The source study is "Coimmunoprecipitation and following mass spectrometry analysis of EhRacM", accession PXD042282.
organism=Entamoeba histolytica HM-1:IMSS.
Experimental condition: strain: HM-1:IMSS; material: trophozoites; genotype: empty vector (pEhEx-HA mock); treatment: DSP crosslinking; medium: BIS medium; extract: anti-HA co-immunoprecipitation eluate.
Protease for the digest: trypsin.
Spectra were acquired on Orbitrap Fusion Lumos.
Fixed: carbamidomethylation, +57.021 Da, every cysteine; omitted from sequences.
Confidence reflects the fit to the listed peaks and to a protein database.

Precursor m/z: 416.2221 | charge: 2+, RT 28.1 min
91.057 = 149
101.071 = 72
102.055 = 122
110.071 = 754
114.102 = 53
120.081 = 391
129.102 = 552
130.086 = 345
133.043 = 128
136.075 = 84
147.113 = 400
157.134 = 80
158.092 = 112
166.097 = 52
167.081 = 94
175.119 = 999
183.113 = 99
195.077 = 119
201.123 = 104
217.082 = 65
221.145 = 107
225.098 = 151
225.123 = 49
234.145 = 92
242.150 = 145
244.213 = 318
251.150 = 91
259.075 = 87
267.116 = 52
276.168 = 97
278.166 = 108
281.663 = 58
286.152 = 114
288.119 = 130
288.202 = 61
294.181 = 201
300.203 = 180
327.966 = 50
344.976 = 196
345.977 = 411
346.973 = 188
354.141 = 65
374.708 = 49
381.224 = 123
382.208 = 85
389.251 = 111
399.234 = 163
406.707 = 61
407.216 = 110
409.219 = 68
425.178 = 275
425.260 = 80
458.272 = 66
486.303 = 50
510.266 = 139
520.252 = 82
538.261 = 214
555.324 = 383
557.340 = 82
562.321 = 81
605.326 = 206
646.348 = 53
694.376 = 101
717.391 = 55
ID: HSEAIFK (confidence 99%)
PTMs: none
Explained intensity: 39%
Cleavages seen: 6 of 6
Protein: Uncharacterized protein (EHI_105170, C4M122)
Position in protein: 217-223
Measured neutral mass: 830.430 Da
Peaks accounted for:
- imm. E, 102.055
- imm. H, 110.071
- imm. F, 120.081
- y1-H2O, 129.102
- y1-NH3, 130.086
- y1, 147.113
- b2, 225.098
- int SEA, 288.119
- y2, 294.181
- b3, 354.141
- precursor-H2O^2, 407.216
- b4, 425.178
- a5, 510.266
- b5-H2O, 520.252
- b5, 538.261
- y6, 694.376